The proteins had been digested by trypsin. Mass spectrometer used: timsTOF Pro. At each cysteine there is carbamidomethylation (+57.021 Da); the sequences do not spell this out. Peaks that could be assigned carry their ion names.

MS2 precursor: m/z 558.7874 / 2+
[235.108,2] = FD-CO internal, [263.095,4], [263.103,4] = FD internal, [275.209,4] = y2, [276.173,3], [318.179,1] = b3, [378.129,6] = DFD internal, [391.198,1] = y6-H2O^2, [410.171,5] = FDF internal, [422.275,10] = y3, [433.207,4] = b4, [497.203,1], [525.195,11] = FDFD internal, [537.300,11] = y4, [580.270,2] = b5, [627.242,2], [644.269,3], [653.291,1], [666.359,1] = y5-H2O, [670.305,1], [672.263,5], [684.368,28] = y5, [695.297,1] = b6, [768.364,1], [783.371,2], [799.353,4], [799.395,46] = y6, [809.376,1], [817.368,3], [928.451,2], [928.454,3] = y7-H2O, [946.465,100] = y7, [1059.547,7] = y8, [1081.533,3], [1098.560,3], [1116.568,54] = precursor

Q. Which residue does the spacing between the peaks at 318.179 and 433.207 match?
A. The spacing of 115.028 matches aspartate (D), whose residue mass is 115.027.

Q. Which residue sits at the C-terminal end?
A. The residue is lysine (K).

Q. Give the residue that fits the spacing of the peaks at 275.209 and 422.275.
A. Observed 147.066, residue mass 147.068, matched to phenylalanine (F).

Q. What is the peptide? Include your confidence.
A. GIFDFDFKK 0.99

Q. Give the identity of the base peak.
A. The identity of the m/z 946.465 peak is y7: the last 7 residues (FDFDFKK), charge 1+.

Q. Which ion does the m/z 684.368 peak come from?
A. m/z 684.368: y5, the last 5 residues (FDFKK), charge 1+.

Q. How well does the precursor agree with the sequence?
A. The error is -4.4 ppm, given a calculated m/z of 558.7898.